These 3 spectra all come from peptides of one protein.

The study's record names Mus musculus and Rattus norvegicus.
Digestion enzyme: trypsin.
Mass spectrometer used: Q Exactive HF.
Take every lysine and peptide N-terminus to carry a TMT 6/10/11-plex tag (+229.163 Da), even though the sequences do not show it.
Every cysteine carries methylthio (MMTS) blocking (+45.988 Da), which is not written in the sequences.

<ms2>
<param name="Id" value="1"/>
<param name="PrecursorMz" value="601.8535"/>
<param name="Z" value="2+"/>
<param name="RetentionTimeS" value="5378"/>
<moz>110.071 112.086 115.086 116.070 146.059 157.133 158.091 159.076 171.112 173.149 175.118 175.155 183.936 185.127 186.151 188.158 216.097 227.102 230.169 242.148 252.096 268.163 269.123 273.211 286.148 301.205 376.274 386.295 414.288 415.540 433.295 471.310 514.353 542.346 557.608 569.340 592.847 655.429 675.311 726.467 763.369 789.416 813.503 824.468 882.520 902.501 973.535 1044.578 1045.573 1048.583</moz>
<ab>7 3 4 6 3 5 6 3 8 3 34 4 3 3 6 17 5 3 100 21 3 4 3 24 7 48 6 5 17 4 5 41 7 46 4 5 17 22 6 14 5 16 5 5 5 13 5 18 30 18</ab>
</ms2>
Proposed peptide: AIGALASSQR
How sure: 0.99
Fragment annotation: 112.086 [imm(R-NH3)] | 157.133 [AL-CO internal] | 158.091 [y1-NH3] | 159.076 [AS internal] | 171.112 [IG internal] | 175.118 [y1] | 185.127 [AL internal] | 216.097 [SQ internal] | 230.169 [cleaved tag] | 242.148 [IGA internal] | 273.211 [a1] | 286.148 [y2-NH3] | 301.205 [b1] | 386.295 [a2] | 414.288 [b2] | 471.310 [b3] | 514.353 [a4] | 542.346 [b4] | 592.847 [prec-H2O++] | 655.429 [b5] | 726.467 [b6] | 789.416 [y8] | 813.503 [b7] | 882.520 [b8-H2O] | 902.501 [y9]

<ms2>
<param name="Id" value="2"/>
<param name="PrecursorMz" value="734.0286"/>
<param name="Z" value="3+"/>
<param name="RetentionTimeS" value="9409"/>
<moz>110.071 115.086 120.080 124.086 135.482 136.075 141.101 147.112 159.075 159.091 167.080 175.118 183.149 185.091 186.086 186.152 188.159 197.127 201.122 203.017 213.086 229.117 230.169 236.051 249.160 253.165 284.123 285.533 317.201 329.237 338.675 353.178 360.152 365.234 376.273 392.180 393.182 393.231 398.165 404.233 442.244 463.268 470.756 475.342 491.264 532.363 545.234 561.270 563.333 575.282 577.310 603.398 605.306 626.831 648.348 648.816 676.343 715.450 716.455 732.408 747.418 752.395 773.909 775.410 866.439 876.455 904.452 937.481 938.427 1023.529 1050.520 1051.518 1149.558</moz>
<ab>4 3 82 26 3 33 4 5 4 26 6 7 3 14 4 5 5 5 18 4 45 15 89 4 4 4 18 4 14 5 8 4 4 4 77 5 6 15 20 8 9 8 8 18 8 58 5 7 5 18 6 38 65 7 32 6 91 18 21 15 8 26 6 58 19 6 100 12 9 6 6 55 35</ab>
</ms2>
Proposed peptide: SSSNAVEFPDANCAGVK
How sure: 0.99
Fragment annotation: 120.080 [imm(F)] | 185.091 [PD-CO internal] | 186.086 [NA internal] | 201.122 [VE-CO internal] | 213.086 [PD internal] | 229.117 [VE internal] | 230.169 [cleaved tag] | 284.123 [PDA internal] | 317.201 [b1] | 360.152 [FPD internal] | 376.273 [y1] | 398.165 [PDAN internal] | 404.233 [b2] | 463.268 [a3] | 475.342 [y2] | 491.264 [b3] | 532.363 [y3] | 575.282 [y9++] | 577.310 [a4] | 603.398 [y4] | 605.306 [b4] | 648.348 [a5] | 648.816 [y10++] | 676.343 [b5] | 747.418 [a6] | 752.395 [y5] | 775.410 [b6] | 866.439 [y6] | 876.455 [a7] | 904.452 [b7] | 937.481 [y7] | 1023.529 [a8] | 1051.518 [b8] | 1149.558 [y9]

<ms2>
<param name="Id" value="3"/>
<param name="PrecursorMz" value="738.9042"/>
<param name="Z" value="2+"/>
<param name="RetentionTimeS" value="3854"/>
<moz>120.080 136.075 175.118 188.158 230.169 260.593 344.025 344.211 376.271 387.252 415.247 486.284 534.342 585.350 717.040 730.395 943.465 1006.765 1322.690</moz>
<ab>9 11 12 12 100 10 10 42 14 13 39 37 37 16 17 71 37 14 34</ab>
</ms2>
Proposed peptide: NAAVENDSAK
How sure: 0.99
Fragment annotation: 230.169 [cleaved tag] | 344.211 [b1] | 376.271 [y1] | 387.252 [a2] | 415.247 [b2] | 486.284 [b3] | 534.342 [y3] | 585.350 [b4] | 730.395 [prec-NH3++] | 943.465 [b7]

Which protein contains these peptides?
Leucine zipper protein 1 (Luzp1, Q9ESV1, Rattus norvegicus).

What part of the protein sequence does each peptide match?
AIGALASSQR (564-573), NAAVENDSAK (711-720), SSSNAVEFPDANCAGVK (724-740).

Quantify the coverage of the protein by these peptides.
37 of 1051 residues, which is 4%.